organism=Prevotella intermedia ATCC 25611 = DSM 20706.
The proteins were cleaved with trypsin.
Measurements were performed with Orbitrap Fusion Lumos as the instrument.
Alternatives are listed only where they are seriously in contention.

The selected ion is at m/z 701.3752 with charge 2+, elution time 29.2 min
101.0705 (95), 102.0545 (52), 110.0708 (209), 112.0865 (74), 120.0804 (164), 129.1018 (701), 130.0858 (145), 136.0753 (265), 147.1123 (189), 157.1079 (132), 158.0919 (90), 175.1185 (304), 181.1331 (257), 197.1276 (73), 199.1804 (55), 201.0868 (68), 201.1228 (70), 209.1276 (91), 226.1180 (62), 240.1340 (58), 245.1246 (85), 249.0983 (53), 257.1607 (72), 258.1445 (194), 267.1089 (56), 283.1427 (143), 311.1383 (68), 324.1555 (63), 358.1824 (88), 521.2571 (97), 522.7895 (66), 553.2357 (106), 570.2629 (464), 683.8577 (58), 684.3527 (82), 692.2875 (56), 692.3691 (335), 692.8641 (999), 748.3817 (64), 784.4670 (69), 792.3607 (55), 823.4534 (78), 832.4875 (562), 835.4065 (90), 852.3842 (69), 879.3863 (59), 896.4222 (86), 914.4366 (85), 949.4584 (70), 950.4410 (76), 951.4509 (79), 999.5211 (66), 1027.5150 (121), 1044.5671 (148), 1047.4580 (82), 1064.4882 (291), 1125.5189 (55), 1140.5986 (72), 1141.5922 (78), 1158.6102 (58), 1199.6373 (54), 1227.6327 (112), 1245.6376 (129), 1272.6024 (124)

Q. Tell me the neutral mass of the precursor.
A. 1400.736 Da, calculated as (m/z − 1.00728) × 2.

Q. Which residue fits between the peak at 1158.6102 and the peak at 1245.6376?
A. The observed gap, 87.0274, agrees with the residue mass of serine (S), 87.0320.

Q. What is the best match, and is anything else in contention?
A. RSNPDGSISLLSR (confident)

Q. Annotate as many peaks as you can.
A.
  112.0865 R-NH3 immonium
  157.1079 y1-H2O
  158.0919 y1-NH3
  175.1185 y1
  201.1228 int. SI
  240.1340 int. GSI-H2O
  245.1246 y2-NH3
  258.1445 int. GSI
  358.1824 b3
  522.7895 y10²⁺
  553.2357 b5-NH3
  570.2629 b5
  692.3691 prec-H2O²⁺
  692.8641 prec-NH3²⁺
  832.4875 y8
  896.4222 b9-H2O
  914.4366 b9
  999.5211 a10
  1027.5150 b10
  1044.5671 y10
  1140.5986 b11
  1141.5922 y11-NH3
  1158.6102 y11
  1199.6373 a12
  1227.6327 b12
  1245.6376 y12

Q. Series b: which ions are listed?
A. b3, b5, b9, b10, b11 and b12.